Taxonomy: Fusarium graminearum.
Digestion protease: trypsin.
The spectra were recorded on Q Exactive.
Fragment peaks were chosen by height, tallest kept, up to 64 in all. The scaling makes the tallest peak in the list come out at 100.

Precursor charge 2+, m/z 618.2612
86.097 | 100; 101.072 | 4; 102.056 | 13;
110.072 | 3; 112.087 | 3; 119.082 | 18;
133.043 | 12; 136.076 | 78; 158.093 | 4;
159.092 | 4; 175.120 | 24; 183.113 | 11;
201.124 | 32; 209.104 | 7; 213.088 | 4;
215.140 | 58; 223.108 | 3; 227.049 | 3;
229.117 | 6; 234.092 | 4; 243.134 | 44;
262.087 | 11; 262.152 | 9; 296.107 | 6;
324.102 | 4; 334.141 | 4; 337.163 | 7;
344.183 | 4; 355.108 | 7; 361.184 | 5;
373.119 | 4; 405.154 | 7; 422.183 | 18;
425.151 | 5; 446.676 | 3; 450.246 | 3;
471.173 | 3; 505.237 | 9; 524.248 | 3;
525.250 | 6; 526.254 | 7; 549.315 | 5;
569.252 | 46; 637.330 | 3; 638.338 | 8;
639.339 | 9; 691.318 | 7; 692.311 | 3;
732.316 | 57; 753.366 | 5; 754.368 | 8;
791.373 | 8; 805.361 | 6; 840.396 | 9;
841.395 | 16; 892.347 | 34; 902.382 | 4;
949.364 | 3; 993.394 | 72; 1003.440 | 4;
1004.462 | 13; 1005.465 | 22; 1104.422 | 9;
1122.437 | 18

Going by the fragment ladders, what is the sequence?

With m/z 618.2612 and charge 2+, the precursor has a neutral mass of 1234.508 Da.

y series, read from the C-terminus, starting from water plus a proton (19.018):
y1 175.120: +156.102 = R
y2 262.152: +87.032 = S
y3 422.183: +160.031 = C(+57.02)
y4 569.252: +147.069 = F
y5 732.316: +163.064 = Y
y6 892.347: +160.031 = C(+57.02)
y7 993.394: +101.047 = T
y8 1122.437: +129.043 = E
Last y -> MH+ (whole peptide): 113.08 = L/I

Beginning at a proton (1.007), read the b ions from the N-terminus:
b2 243.134: +242.127 = a gap consistent with E + L/I, or K + N
b3 344.183: +101.049 = T

Peptide matched to the spectrum: IETC(+57.02)YFC(+57.02)SR, computed mass 1234.511 Da. Telling L from I takes more than these masses.

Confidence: very strong, 99%
Ions assigned: y1 at 175.12 | y2 at 262.15 | y3 at 422.18 | y4 at 569.25 | y5 at 732.32 | y6 at 892.35 | y6++ at 446.68 | y7 at 993.39 | y8 at 1122.44 | b2 at 243.13 | b3 at 344.18 | y1-NH3 at 158.09 | y3-NH3 at 405.15 | y8-H2O at 1104.42 | a2 at 215.14 | internal TC(+57.02)-CO at 234.09 | internal TC(+57.02) at 262.09 | internal C(+57.02)Y-CO at 296.11 | internal C(+57.02)Y at 324.10 | internal TC(+57.02)Y at 425.15 | internal C(+57.02)YF at 471.17 | immonium L/I at 86.10 | immonium E at 102.06 | immonium R-NH3 at 112.09 | immonium C(cam) at 133.04 | immonium Y at 136.08